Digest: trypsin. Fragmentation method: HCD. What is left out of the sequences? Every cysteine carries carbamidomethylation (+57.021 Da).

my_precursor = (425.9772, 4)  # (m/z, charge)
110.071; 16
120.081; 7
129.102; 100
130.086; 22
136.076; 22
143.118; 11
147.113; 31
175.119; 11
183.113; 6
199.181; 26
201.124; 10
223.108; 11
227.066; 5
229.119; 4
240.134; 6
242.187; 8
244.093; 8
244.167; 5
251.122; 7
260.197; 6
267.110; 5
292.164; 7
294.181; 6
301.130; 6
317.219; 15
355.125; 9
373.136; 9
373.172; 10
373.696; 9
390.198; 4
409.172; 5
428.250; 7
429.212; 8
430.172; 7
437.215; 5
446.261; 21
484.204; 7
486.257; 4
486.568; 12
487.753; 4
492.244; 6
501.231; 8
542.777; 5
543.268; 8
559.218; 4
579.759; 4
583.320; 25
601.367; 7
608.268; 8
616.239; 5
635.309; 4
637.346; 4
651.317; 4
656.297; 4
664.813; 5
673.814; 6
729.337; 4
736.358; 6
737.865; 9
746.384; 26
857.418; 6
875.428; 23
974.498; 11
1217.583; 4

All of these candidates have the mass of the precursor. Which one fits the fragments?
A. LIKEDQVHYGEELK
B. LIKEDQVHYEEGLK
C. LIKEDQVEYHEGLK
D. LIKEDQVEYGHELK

The peptide is LIKEDQVEYHEGLK (C).

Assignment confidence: 0.99
Annotation:
147.113 y1+
260.197 y2+
317.219 y3+
446.261 y4+
583.320 y5+
292.164 y5++
746.384 y6+
373.696 y6++
875.428 y7+
974.498 y8+
487.753 y8++
1217.583 y10+
673.814 y11++
737.865 y12++
492.244 y12+++
129.102 y1-H2O+
130.086 y1-NH3+
242.187 y2-H2O+
428.250 y4-H2O+
857.418 y7-H2O+
429.212 y7-H2O++
542.777 y9-H2O++
543.268 y9-NH3++
664.813 y11-H2O++
199.181 a2+
201.124 internal-VE-CO
229.119 internal-VE
244.093 internal-DQ
267.110 internal-HE
301.130 internal-YH
355.125 internal-EDQ-H2O
373.136 internal-EDQ
373.172 internal-KED
430.172 internal-EYH
437.215 internal-HEGL
486.257 internal-IKED
501.231 internal-KEDQ
559.218 internal-EYHE
110.071 imm(H)
136.076 imm(Y)